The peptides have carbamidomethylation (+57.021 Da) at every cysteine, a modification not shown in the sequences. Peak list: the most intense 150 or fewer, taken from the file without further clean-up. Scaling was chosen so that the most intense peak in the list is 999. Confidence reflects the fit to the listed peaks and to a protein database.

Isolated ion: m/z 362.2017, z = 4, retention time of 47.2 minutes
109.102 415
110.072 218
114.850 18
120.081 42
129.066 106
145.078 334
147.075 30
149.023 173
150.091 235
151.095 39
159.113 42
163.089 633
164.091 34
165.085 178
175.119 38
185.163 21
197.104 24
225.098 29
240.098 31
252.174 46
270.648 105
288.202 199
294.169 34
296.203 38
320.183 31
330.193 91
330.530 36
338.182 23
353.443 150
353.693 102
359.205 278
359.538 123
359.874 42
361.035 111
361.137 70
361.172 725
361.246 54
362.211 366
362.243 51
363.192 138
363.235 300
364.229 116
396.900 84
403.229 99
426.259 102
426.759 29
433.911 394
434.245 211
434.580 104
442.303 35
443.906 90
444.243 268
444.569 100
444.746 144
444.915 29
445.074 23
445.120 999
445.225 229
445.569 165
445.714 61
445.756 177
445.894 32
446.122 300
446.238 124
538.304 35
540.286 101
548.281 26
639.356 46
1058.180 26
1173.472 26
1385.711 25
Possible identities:
1) EQLSHVLVHDIR 99%
Mods: none
Elemental formula: C63H104N20O19
Theoretical neutral mass: 1444.7787 Da
Precursor mass error: -0.7 ppm
Share of listed intensity explained: 17%
Bonds covered: 9 of 11
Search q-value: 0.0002
Protein match: Ankyrin 3 (Ank3, A0ABK0M8U1)
Position in protein: 2819-2830
Taxon: Rattus norvegicus
Order not fixed by the main ion series: E1-Q2, V6-L7
Ion assignments: 175.119 = y_1 +R, 288.202 = y_2 +I, 403.229 = y_3 +D, 540.286 = y_4 +H, 270.648 = y_4 2+, 639.356 = y_5 +V, 320.183 = y_5 2+, 426.259 = y_7 2+ +VL, 330.193 = y_8 3+ +H, 538.304 = y_9 2+ +S, 359.205 = y_9 3+, 396.900 = y_10 3+ +L, 240.098 = b_2-H2O, 338.182 = LSH internal, 110.072 = imm H, 330.530 = y_8 3+ M+1, 359.538 = y_9 3+ M+1, 359.874 = y_9 3+ M+2, 426.759 = y_7 2+ M+1

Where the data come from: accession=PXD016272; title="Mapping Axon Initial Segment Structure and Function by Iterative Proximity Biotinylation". The material is from Rattus norvegicus. Recorded for this sample: strain: Sprague-Dawley; material: primary hippocampal neurons; extract: streptavidin pull-down of biotinylated proteins. The sample was digested using trypsin. Fragmented using HCD.